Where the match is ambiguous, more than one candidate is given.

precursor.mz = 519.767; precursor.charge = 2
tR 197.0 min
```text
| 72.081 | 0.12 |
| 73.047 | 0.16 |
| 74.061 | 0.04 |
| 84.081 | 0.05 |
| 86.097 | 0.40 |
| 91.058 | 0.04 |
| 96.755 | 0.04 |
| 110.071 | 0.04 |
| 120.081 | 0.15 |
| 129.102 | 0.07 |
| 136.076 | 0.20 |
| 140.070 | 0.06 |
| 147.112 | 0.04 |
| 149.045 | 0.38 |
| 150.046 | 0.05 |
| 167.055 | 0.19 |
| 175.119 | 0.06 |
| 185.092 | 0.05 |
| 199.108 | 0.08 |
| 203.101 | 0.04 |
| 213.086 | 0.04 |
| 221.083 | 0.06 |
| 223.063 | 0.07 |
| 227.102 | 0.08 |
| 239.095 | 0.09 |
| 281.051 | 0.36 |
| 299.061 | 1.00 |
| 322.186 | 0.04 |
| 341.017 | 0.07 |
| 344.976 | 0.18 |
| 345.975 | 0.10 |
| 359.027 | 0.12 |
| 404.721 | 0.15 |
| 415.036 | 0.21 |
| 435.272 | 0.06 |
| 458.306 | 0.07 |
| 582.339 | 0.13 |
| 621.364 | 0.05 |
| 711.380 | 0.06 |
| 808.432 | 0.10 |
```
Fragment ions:
mz,ion
175.119,y1
322.186,y2
435.272,y3
582.339,y4
711.380,y5
808.432,y6
404.721,y6++
213.086,b2-H2O
203.101,a2
74.061,T immonium
86.097,L/I immonium
120.081,F immonium
Peptide: ETPEFIFR
Assignment confidence: near certain
PTMs: none
Molecular formula: C49H71N11O14
Cleavages seen: 6 of 7
Protein match: Uncharacterized protein (TRIADDRAFT_20566, B3RPJ2)
Order not fixed by the main ion series: E1-T2

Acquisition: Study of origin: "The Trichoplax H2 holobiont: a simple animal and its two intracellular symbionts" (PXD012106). The origin of the sample is Trichoplax sp. H2. The sample: material: whole animals. The proteins were cleaved with trypsin. The instrument was Q Exactive, and the fragmentation method was HCD.